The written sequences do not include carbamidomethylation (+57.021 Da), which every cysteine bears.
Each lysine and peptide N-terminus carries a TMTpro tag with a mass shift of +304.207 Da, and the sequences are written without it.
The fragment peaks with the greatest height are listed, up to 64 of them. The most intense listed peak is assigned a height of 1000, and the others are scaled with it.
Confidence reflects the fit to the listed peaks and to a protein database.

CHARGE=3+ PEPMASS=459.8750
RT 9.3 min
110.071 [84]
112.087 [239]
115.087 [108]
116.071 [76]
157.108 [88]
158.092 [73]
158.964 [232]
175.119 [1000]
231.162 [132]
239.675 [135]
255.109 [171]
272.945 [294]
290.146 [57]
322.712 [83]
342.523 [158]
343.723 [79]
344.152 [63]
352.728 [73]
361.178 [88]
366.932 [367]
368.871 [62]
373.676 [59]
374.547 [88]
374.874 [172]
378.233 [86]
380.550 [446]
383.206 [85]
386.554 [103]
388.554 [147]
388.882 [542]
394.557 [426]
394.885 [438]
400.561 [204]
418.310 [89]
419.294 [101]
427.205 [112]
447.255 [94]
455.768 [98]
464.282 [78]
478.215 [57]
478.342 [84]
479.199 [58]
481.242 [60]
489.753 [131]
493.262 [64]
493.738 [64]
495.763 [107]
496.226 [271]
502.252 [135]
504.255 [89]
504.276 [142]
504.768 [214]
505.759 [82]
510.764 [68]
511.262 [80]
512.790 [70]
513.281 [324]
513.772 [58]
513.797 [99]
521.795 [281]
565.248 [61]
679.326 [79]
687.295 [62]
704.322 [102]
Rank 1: RS[Phospho]RS[Phospho]HDR (confidence 0.99)
PTMs: phosphorylation on S2 and phosphorylation on S4
Calculated monoisotopic mass: 1376.6036 Da
Explained intensity: 22%
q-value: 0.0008
Order taken from the database: S2-S4
Assignments: [(175.12, "y1"), (290.15, "y2"), (427.21, "y3"), (231.16, "b1²⁺"), (157.11, "y1-H2O"), (158.09, "y1-NH3"), (496.23, "y4-H3PO4"), (343.72, "b3-H3PO4²⁺"), (110.07, "imm(H)"), (112.09, "imm(R-NH3)")]

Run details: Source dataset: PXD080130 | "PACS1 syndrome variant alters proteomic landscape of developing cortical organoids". The sample comes from Homo sapiens. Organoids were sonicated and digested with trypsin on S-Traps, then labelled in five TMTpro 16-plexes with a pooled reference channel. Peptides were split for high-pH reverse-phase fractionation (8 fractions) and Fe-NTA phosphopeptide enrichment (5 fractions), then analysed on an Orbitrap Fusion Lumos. Sample conditions: material: cortical organoids. Cleaved with trypsin. These are HCD spectra acquired on Orbitrap Fusion Lumos.